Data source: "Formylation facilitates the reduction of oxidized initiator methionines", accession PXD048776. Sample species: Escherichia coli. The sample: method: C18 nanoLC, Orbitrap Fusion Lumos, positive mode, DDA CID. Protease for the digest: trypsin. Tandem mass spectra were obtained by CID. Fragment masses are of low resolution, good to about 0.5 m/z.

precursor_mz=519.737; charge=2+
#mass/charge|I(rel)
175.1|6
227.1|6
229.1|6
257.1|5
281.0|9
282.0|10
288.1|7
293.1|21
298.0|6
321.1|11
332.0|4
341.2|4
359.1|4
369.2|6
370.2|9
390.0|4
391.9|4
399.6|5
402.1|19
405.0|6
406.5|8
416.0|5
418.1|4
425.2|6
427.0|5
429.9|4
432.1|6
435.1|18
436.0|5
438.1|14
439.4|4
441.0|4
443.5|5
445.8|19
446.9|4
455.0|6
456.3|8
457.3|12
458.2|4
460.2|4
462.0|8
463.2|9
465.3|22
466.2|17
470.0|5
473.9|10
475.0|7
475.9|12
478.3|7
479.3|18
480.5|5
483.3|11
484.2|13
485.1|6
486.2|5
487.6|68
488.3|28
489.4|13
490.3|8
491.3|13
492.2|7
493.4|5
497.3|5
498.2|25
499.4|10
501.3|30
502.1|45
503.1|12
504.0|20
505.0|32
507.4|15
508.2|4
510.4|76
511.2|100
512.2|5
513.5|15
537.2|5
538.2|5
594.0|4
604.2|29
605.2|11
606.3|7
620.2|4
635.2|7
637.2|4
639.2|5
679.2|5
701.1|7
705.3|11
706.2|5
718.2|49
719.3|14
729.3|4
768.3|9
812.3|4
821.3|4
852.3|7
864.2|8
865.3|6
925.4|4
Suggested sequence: [+42.0106]-MFNSDNLR
Est. probability: 0.99
Calculated monoisotopic mass: 1037.4600 Da
Protein match: 7alpha-hydroxysteroid dehydrogenase (hdhA, P0AET9)
Peak labels: [(175.1, "y1"), (288.1, "y2"), (293.1, "a2"), (321.1, "b2"), (402.1, "y3"), (418.1, "b3-NH3"), (435.1, "b3"), (436.0, "b3 iso1"), (504.0, "b4-H2O"), (505.0, "b4-NH3"), (510.4, "p-H2O++"), (604.2, "y5"), (605.2, "y5 iso1"), (620.2, "b5-NH3"), (637.2, "b5"), (718.2, "y6"), (719.3, "y6 iso1"), (864.2, "b7")]